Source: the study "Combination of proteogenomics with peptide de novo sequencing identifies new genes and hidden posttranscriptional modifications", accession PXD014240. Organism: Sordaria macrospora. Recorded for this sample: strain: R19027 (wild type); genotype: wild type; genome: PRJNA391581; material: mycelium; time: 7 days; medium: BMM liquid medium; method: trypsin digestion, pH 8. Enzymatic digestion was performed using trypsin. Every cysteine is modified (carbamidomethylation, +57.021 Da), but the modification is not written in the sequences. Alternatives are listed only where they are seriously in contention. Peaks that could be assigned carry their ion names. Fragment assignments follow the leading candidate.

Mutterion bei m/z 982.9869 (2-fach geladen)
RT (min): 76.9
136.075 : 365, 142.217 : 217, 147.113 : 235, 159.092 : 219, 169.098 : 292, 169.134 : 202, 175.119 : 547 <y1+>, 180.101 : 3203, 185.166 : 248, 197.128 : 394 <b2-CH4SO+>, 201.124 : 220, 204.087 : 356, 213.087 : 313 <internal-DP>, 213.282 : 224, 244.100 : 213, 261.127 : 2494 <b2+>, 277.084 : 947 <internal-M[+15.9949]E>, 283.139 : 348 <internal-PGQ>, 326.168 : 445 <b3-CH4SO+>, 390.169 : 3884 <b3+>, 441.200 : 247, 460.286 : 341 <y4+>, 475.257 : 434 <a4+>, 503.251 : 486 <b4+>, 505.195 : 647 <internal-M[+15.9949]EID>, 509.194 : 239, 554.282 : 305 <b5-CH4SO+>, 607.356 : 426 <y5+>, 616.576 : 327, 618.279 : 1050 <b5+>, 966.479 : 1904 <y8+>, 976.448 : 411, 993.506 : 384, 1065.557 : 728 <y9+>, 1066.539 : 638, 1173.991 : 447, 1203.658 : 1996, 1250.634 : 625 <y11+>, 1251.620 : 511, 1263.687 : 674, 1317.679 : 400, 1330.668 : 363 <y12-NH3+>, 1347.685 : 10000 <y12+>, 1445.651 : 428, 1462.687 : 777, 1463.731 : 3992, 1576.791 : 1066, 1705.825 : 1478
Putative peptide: IM[+15.9949]EIDPGQVETEFSVVR
Assignment confidence: 99%
PTMs: oxidation on M2; Chemical formula: C85H137N21O30S; Error: +1.6 ppm; Backbone bonds with an ion: 10 of 16; From protein: Oxidoreductase (SMACR_03789, A0A8S9A365); Residues: 305-321; Protein's organism: Sordaria macrospora; Precursor neutral mass: 1963.959 Da; Residues the ladder does not order: I1-M2, G7-Q8, E10-E12, S14-V16